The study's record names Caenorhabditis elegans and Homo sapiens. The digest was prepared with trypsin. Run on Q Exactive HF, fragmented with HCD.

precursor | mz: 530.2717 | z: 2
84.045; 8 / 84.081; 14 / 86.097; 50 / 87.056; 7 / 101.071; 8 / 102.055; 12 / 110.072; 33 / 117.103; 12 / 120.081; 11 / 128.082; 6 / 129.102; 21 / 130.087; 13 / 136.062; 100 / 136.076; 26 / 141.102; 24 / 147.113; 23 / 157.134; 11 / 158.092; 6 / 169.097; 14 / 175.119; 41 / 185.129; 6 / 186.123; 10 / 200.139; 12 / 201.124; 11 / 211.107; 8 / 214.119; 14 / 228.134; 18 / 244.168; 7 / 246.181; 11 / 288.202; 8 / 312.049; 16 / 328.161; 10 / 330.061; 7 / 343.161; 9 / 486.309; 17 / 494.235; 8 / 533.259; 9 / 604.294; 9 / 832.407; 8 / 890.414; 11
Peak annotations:
- 147.11: y1 +K
- 246.18: y2 +V
- 533.26: y5 +N[Deamidated]GD
- 604.29: y6 +A
- 832.41: y8 +DI
- 228.13: b2 +VQ
- 343.16: b3 +D
- 129.10: y1-H2O
- 130.09: y1-NH3
- 211.11: b2-NH3
- 200.14: a2
- 84.05: imm. Q-NH3
- 84.08: imm. K-NH3
- 86.10: imm. L/I
- 101.07: imm. Q
ID: VQDIAN[Deamidated]GDVK
Match confidence: 95%
Other contenders: n/a
Elemental formula: C44H74N12O18 | Intensity explained: 34% | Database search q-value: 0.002 | Taxon: Caenorhabditis elegans | Observed mass: 1058.529 Da